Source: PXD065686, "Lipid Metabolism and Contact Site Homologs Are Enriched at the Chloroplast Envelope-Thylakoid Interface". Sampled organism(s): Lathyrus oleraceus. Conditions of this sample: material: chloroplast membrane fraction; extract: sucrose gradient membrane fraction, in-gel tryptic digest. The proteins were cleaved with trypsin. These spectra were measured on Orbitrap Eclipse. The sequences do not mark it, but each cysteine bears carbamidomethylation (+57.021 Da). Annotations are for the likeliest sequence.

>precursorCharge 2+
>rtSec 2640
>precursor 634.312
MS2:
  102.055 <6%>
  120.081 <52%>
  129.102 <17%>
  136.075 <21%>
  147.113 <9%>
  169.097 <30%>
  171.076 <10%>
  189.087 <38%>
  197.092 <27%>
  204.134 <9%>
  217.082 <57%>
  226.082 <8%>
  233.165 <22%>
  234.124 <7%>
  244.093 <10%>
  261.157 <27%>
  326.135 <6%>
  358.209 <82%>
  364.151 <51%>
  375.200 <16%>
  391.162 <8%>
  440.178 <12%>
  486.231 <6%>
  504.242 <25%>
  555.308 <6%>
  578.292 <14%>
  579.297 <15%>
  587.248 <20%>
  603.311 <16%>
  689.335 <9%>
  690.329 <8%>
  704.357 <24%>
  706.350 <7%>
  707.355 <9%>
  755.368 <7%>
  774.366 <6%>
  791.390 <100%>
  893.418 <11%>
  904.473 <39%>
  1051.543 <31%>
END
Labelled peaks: 791.39 [y7] | 217.08 [b2] | 120.08 [immonium F] | 364.15 [b3] | 904.47 [y8] | 189.09 [a2] | 1051.54 [y9] | 261.16 [y2] | 504.24 [y4] | 704.36 [y6] | 129.10 [y1-H2O] | 375.20 [y3] | 603.31 [y5] | 893.42 [b8] | 244.09 [EN internal] | 147.11 [y1] | 226.08 [EN-H2O internal] | 102.06 [immonium E] | 774.37 [y7-NH3] | 486.23 [y4-H2O]
Proposed peptide: SEFLSTVENNK
Confidence: 99%
Alternative assignments: nothing close
Modified residues: none; Theoretical neutral mass: 1266.6092 Da; Cleavages seen: 9 of 10; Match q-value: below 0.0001; From protein: Puromycin-sensitive aminopeptidase (KIW84_070865, A0A9D4ZV57); Organism: Pisum sativum; Observed mass: 1266.609 Da